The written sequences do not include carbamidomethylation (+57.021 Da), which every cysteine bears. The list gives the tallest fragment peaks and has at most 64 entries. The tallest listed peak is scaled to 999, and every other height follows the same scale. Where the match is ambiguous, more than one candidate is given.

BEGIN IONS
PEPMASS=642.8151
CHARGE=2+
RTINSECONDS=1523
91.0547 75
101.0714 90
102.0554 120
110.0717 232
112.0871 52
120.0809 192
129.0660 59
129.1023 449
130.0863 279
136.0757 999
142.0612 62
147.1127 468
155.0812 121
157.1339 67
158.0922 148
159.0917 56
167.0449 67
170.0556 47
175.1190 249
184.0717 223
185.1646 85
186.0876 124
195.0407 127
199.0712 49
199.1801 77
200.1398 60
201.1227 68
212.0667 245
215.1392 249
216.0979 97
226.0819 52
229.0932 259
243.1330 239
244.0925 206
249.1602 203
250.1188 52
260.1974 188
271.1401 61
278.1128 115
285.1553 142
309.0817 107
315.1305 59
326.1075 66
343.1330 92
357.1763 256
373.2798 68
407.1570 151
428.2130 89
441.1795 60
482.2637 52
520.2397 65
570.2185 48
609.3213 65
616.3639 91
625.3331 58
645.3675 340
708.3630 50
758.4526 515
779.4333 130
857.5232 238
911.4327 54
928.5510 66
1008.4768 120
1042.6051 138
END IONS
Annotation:
147.1127 y1
260.1974 y2
373.2798 y3
616.3639 y5
779.4333 y6
229.0932 b2
343.1330 b3
129.1023 y1-H2O
130.0863 y1-NH3
212.0667 b2-NH3
326.1075 b3-NH3
357.1763 int(NEI)
407.1570 int(YNE)
441.1795 int(NYY)
520.2397 int(YNEI)
570.2185 int(YYNE)
102.0554 immonium E
136.0757 immonium Y
Putative peptide: NNNYYNEIIK - almost certain, 99%
Monoisotopic mass: 1283.6146 Da
Mass error: +0.8 ppm
Share of listed intensity explained: 41%
Bonds covered: 7 of 9
Protein match: Uncharacterized protein (PF3D7_1014900, Q8IJP6)
Protein positions: 701-710
Organism: Plasmodium falciparum
Observed mass: 1283.616 Da
Stretches of unproven order: N6-E7

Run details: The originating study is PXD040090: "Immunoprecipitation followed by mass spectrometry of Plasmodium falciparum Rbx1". The sample is from Plasmodium falciparum 3D7. Sample details: genotype: episomal PfRbx1-myc expression; treatment: Myc-Trap immunoprecipitation; extract: anti-Myc immunoprecipitate eluate. The peptides result from digestion with trypsin. MS instrument: Q Exactive HF | fragmentation: HCD.